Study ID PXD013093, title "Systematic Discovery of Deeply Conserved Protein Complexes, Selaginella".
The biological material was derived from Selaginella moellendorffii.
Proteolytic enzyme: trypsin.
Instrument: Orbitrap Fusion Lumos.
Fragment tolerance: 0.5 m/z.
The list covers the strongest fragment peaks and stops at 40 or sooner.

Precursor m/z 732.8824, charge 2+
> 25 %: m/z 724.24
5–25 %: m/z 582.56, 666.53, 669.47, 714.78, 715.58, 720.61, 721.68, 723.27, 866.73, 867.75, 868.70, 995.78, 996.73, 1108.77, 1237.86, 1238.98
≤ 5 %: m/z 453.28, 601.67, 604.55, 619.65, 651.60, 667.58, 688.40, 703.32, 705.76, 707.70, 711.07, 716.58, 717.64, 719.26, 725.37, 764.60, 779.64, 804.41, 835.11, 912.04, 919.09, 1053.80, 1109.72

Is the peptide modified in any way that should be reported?
No modification to report.

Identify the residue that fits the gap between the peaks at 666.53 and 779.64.
The interval measures 113.11 and matches leucine or isoleucine (L/I), residue mass 113.08.

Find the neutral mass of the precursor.
Neutral mass = 2 × (m/z − 1.00728) = 1463.750 Da.

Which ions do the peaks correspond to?
b(5)-NH3 (582.56) | y(10)++ (619.65) | y(5) (666.53) | y(5) 13C (667.58) | b(6)-NH3 (669.47) | prec-H2O++ (724.24) | y(6) (779.64) | y(7) (866.73) | y(7) 13C (867.75) | y(8) (995.78) | y(8) 13C (996.73) | y(9) (1108.77) | y(9) 13C (1109.72) | y(10) (1237.86) | y(10) 13C (1238.98)

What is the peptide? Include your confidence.
QVELESIQDYIK
Match probability: 99%

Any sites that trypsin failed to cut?
No, none.